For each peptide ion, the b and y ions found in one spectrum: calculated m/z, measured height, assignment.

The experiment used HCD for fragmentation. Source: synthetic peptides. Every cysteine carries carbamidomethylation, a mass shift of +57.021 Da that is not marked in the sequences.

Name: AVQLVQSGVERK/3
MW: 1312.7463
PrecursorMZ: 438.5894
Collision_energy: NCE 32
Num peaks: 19
147.113 8 y1
171.113 42 b2
266.166 2 y4 2+
294.677 3 y5 2+
299.171 16 b3
303.214 12 y2
338.193 9 y6 2+
402.222 14 y7 2+
412.255 5 b4
432.257 18 y3
451.756 24 y8 2+
508.298 18 y9 2+
531.325 7 y4
572.328 12 y10 2+
588.346 41 y5
675.378 100 y6
803.437 77 y7
902.505 48 y8
1015.589 8 y9

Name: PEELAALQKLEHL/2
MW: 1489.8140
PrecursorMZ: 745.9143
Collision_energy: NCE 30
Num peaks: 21
132.102 15 y1
227.103 69 b2
269.161 60 y2
356.145 100 b3
398.203 15 y3
469.229 58 b4
511.287 11 y4
540.266 31 b5
611.304 29 b6
632.867 26 y11 2+
639.382 19 y5
680.367 39 b12 2+
697.388 16 y12 2+
724.388 16 b7
767.441 32 y6
880.525 31 y7
951.562 58 y8
1022.599 69 y9
1135.683 22 y10
1222.668 24 b11
1264.726 30 y11

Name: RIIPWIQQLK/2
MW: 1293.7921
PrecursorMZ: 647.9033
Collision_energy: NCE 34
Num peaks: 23
147.113 38 y1
260.197 35 y2
270.192 7 b2
333.708 10 b5 2+
383.277 76 b3
388.255 14 y3
390.250 13 b6 2+
454.279 7 b7 2+
456.769 2 y7 2+
480.329 3 b4
516.314 15 y4
518.309 8 b8 2+
574.851 4 b9 2+
629.398 10 y5
666.409 100 b5
779.493 87 b6
815.477 3 y6
907.551 76 b7
912.530 34 y7
1025.614 3 y8
1035.610 60 b8
1138.698 2 y9
1148.694 25 b9

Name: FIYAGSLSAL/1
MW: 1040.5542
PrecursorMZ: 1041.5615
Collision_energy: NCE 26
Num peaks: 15
203.139 2 y2
261.160 31 b2
290.171 13 y3
403.255 9 y4
424.223 62 b3
490.287 9 y5
495.260 40 b4
547.309 26 y6
552.282 42 b5
618.346 41 y7
639.314 100 b6
752.398 66 b7
781.409 63 y8
839.430 50 b8
910.467 36 b9

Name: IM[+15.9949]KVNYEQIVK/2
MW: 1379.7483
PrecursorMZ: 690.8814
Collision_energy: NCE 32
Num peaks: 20
147.113 72 y1
246.181 73 y2
261.127 12 b2
359.265 19 y3
389.222 12 b3
447.723 23 b7 2+
487.324 22 y4
488.290 12 b4
511.752 9 b8 2+
568.294 6 b9 2+
602.333 19 b5
616.366 19 y5
765.396 36 b6
779.430 23 y6
893.473 52 y7
894.439 70 b7
992.541 48 y8
1022.498 100 b8
1135.582 38 b9
1234.650 12 b10